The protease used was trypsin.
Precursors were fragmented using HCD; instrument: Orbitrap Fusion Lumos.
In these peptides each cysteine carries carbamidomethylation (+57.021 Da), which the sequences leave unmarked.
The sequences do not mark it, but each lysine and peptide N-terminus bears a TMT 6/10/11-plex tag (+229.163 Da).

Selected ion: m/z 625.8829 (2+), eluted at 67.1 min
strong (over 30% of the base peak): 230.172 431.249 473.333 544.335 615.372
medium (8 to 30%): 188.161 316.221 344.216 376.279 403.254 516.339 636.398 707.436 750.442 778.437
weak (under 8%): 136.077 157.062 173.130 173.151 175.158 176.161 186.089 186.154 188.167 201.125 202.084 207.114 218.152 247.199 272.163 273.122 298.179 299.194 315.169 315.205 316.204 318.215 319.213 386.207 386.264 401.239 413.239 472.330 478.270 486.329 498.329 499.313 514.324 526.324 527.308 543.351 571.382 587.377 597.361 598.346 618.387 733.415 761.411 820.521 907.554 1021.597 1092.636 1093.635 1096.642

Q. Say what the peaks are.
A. 376.28 is y1 +K, 473.33 is y2 +P, 636.40 is y3 +Y, 707.44 is y4 +A, 820.52 is y5 +I, 907.55 is y6 +S, 344.22 is b1 +N, 431.25 is b2 +S, 544.34 is b3 +I, 615.37 is b4 +A, 778.44 is b5 +Y, 618.39 is y3-18, 413.24 is b2-18, 526.32 is b3-18, 527.31 is b3-17, 597.36 is b4-18, 598.35 is b4-17, 761.41 is b5-17, 316.22 is a1, 403.25 is a2, 516.34 is a3, 587.38 is a4, 750.44 is a5, 173.13 is internal-SI-28, 201.13 is internal-SI, 272.16 is internal-SIA, 136.08 is Y immonium, 230.17 is whole tag

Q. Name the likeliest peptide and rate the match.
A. NSIAYPK (secure)

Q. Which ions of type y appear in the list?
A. y1, y2, y3, y4, y5 and y6.

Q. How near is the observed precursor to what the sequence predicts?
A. A theoretical m/z of 625.8791 puts the error at +6.1 ppm.